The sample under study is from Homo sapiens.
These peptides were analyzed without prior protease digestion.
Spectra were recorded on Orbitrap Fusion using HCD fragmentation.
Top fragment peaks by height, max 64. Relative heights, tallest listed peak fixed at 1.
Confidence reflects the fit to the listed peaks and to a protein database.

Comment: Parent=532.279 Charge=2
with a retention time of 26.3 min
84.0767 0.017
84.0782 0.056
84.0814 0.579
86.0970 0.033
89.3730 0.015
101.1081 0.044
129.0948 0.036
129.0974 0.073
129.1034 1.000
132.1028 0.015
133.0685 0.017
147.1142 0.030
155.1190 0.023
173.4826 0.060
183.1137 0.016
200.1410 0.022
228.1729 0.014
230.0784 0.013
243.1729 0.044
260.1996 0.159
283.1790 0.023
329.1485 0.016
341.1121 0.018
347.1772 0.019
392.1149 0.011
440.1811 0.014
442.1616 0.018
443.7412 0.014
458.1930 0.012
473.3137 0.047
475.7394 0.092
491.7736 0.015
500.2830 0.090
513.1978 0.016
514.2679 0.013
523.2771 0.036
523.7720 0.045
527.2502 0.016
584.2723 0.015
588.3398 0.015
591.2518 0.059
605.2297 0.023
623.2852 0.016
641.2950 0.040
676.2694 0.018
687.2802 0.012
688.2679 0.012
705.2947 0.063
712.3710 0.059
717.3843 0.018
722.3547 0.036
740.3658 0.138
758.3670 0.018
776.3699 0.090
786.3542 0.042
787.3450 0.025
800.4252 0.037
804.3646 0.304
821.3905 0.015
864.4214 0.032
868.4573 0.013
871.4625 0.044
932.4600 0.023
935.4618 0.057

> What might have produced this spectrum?
KAM[+15.9949]EDGGVKL - 0.99

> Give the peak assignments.
imm. K-NH3: 84.0814
b8+: 804.3646
y2+: 260.1996
b8-CH4SO+: 740.3658
precursor-CH4SO++: 500.2830
a8+: 776.3699
b7+: 705.2947
b5+: 591.2518
y9+: 935.4618
y5+: 473.3137
precursor-NH3++: 523.7720
a1+: 101.1081
y2-NH3+: 243.1729
y9-CH4SO+: 871.4625
b8-H2O+: 786.3542
b7-CH4SO+: 641.2950
y8-CH4SO+: 800.4252
precursor-H2O++: 523.2771
imm. L/I: 86.0970
y8+: 864.4214
b8-NH3+: 787.3450
b3-CH4SO+: 283.1790
b9+: 932.4600
b2+: 200.1410
b3+: 347.1772
y7+: 717.3843
b2-NH3+: 183.1137
b5-CH4SO+: 527.2502
int. DGGV: 329.1485
y1+: 132.1028
b6-CH4SO+: 584.2723
y6+: 588.3398
b9-CH4SO+: 868.4573
int. DGG: 230.0784
b7-H2O+: 687.2802
b7-NH3+: 688.2679
int. M[+15.9949]ED: 392.1149

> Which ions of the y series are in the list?
y1, y2, y5, y6, y7, y8 and y9.

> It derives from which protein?
Vacuolar fusion protein CCZ1 homolog (CCZ1, P86791), residues 154 to 163.